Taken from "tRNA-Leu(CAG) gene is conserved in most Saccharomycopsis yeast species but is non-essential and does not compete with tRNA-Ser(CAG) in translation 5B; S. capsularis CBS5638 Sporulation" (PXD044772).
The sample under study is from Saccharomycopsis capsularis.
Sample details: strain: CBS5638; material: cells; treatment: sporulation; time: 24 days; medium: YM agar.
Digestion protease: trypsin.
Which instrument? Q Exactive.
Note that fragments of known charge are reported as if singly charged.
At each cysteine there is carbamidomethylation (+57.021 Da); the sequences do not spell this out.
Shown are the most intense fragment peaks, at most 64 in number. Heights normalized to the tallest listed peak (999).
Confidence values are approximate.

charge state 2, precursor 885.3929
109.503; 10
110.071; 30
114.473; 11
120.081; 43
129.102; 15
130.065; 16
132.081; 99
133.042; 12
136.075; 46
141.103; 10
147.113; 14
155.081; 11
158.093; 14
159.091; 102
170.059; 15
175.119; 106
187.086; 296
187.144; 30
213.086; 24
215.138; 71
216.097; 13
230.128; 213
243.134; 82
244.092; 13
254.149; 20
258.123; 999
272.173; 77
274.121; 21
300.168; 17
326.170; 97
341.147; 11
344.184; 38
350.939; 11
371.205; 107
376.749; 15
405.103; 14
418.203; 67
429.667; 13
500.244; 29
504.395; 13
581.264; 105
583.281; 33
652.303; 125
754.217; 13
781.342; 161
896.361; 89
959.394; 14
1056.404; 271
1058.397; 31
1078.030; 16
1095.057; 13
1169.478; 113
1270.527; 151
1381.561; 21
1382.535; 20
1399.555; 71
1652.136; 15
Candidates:
- AWIETLCDEAYNER, 0.99
Chemical formula: C76H112N20O27S
Calculated monoisotopic mass: 1768.7726 Da
Cleavages seen: 11 of 13
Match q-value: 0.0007
Measured neutral mass: 1768.771 Da
Residues the ladder does not order: A1-W2, N12-E13
Annotation: 133.042 [immonium C(cam)], 136.075 [immonium Y], 158.093 [y1-NH3], 159.091 [immonium W], 175.119 [y1], 187.144 [int(TL-CO)], 215.138 [int(TL)], 216.097 [int(NE-CO)], 230.128 [a2], 243.134 [int(IE)], 244.092 [int(NE)], 258.123 [b2], 272.173 [int(WI-CO)], 274.121 [int(LC)], 300.168 [int(WI)], 371.205 [b3], 405.103 [int(CDE)], 418.203 [y3], 500.244 [b4], 581.264 [y4], 583.281 [b5-H2O], 652.303 [y5], 781.342 [y6], 896.361 [y7], 1056.404 [y8], 1169.478 [y9], 1270.527 [y10], 1381.561 [y11-H2O], 1382.535 [y11-NH3], 1399.555 [y11]